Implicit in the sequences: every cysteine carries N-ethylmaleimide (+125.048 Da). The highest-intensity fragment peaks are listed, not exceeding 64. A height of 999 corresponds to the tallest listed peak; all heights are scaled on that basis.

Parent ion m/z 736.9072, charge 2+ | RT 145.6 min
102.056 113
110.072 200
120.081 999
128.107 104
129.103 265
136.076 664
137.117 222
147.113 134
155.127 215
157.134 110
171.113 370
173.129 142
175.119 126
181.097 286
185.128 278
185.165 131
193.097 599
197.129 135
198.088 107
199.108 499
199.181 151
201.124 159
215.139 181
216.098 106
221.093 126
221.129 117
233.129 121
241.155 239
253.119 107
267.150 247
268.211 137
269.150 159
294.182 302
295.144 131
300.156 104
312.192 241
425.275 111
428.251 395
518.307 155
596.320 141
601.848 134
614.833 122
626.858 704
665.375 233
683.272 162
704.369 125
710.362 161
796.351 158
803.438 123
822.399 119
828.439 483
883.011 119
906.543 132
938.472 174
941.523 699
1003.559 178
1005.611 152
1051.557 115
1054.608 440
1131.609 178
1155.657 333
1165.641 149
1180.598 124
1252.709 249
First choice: GYPTILYFSYLK[+8.0142]
Match probability: 90%
Molecular formula: C68[13C]6H105N11[15N]2O18
Monoisotopic mass: 1471.7843 Da
Precursor error: +10.6 ppm
Explained intensity: 57%
Cleavages seen: 9 of 11
Residues the ladder does not order: G1-Y2, S9-Y10
Ions assigned:
120.081 → imm F
136.076 → imm Y
137.117 → y1-H2O+
155.127 → y1+
171.113 → int PT-CO
181.097 → int PT-H2O
193.097 → a2+
197.129 → int TI-H2O
199.108 → int PT
215.139 → int TI
221.093 → b2+
268.211 → y2+
294.182 → int PTI-H2O
312.192 → int PTI
425.275 → int PTIL
518.307 → y4+
626.858 → y10++
665.375 → y5+
828.439 → y6+
941.523 → y7+
1054.608 → y8+
1155.657 → y9+
1252.709 → y10+

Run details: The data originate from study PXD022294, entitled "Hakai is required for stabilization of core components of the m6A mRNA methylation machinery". The sample was taken from Drosophila melanogaster. Sample details: strain: S2R+; material: cells; silac mix: Hakai knockdown (heavy) vs lacZ control knockdown (light), forward. The proteins were cleaved with trypsin. Fragmentation was carried out by HCD, with Q Exactive Plus as the instrument.